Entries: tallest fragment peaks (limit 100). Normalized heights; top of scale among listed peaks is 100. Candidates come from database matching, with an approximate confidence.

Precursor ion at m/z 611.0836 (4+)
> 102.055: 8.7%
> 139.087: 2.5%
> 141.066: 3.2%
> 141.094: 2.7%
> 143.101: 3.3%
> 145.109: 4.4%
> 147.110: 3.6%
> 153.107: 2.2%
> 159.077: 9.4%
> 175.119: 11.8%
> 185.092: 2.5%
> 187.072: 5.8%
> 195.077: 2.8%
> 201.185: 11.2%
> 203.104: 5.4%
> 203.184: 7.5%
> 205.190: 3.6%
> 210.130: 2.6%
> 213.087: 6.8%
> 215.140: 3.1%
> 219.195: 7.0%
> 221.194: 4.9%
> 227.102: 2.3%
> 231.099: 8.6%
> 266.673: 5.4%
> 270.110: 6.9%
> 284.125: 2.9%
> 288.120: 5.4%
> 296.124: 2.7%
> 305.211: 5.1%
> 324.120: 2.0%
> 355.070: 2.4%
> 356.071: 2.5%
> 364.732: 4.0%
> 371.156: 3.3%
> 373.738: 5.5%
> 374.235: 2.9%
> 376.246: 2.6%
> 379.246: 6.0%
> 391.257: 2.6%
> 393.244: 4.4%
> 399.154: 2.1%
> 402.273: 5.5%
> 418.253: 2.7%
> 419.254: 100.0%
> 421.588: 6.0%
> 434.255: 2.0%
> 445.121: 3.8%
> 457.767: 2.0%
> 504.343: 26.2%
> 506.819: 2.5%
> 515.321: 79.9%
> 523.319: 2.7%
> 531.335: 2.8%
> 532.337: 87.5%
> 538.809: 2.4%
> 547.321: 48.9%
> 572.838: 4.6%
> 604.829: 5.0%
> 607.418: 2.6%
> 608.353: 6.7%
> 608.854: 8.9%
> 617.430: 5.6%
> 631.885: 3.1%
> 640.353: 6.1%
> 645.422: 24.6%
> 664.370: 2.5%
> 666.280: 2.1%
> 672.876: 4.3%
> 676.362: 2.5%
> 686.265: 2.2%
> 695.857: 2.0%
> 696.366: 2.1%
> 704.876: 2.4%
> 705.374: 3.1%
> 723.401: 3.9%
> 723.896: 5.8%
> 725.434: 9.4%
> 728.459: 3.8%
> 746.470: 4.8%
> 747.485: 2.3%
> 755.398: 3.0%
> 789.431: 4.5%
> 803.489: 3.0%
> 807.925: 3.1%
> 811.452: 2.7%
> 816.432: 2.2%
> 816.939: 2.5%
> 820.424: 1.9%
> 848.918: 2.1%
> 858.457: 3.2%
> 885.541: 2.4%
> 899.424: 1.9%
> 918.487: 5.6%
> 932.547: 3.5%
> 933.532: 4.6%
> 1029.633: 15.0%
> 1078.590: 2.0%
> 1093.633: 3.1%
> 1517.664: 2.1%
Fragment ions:
- 175.119: y1 +R
- 607.418: y2 +K(itraq8)
- 1093.633: y6
- 547.321: y6++
- 604.829: y7++ +D
- 640.353: y8++ +A
- 704.876: y9++ +E
- 755.398: y10++ +T
- 419.254: b1 +(itraq8)-N
- 532.337: b2 +L
- 645.422: b3 +L
- 746.470: b4 +T
- 803.489: b5 +G
- 932.547: b6 +E
- 1029.633: y6-CH4SO
- 515.321: y6-CH4SO++
- 538.809: y6-NH3++
- 572.838: y7-CH4SO++
- 608.353: y8-CH4SO++
- 672.876: y9-CH4SO++
- 695.857: y9-H2O++
- 696.366: y9-NH3++
- 723.401: y10-CH4SO++
- 728.459: b4-H2O
- 391.257: a1
- 504.343: a2
- 617.430: a3
- 141.066: int(TG-H2O)
- 159.077: int(TG)
- 185.092: int(DP-CO)
- 187.072: int(GE)
- 203.104: int(ET-CO)
- 213.087: int(DP)
- 215.140: int(LT)
- 227.102: int(PE)
- 231.099: int(ET)
- 270.110: int(TGE-H2O)
- 284.125: int(ADP)
- 288.120: int(TGE)
- 102.055: imm E
- 305.211: whole tag
- 608.854: y8-CH4SO++ M+1
- 705.374: y9++ M+1
- 723.896: y10-CH4SO++ M+1
- 747.485: b4 M+1
Sequence: (itraq8)-NLLTGETEADPEM(ox)IK(itraq8)R
Confidence: confident
Modified residues: an iTRAQ 8-plex tag on the N-terminus, oxidation on M13 and an iTRAQ 8-plex tag on K15
Elemental formula: C90[13C]14H177N27[15N]2O35S
Theoretical neutral mass: 2440.3093 Da
Error: -1.6 ppm
Matched intensity: 74%
Cleavages seen: 12 of 15
Measured neutral mass: 2440.305 Da
Residues the ladder does not order: P11-I14

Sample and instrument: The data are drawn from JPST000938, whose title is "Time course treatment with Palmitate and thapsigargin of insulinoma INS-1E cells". The biological material was derived from Rattus rattus. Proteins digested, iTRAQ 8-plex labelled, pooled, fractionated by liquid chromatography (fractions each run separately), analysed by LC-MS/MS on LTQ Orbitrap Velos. Sample conditions: material: INS-1E insulinoma cells; strain: INS-1E. Cleaved with trypsin. Peptides were fragmented with HCD and the spectra were recorded on LTQ Orbitrap Velos.